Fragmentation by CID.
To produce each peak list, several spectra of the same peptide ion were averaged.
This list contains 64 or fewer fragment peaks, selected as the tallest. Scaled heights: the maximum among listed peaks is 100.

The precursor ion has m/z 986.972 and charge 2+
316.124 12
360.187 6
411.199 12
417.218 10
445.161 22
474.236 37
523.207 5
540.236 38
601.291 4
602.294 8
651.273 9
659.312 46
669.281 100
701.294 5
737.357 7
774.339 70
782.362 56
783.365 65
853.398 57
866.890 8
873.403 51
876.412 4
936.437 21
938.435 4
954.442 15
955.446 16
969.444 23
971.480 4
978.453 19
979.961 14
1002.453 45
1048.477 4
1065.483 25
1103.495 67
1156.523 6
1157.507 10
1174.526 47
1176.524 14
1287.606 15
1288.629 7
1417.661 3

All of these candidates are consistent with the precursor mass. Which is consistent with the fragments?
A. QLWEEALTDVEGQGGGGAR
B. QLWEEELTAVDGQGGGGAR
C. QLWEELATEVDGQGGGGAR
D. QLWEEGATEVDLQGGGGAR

C (QLWEELATEVDGQGGGGAR).

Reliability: confident
Explained peaks: 316.124 is internal-WE, 360.187 is y4, 411.199 is b3-NH3, 417.218 is y5, 445.161 is internal-WEE, 474.236 is y6, 540.236 is b4-NH3, 602.294 is y7, 659.312 is y8, 669.281 is b5-NH3, 774.339 is y9, 782.362 is b6-NH3, 853.398 is b7-NH3, 873.403 is y10, 954.442 is b8-NH3, 955.446 is b8-NH3+i, 971.480 is b8, 978.453 is precursor-NH3²⁺, 1002.453 is y11, 1103.495 is y12, 1156.523 is y13-H2O, 1157.507 is y13-NH3, 1174.526 is y13, 1287.606 is y14, 1288.629 is y14+i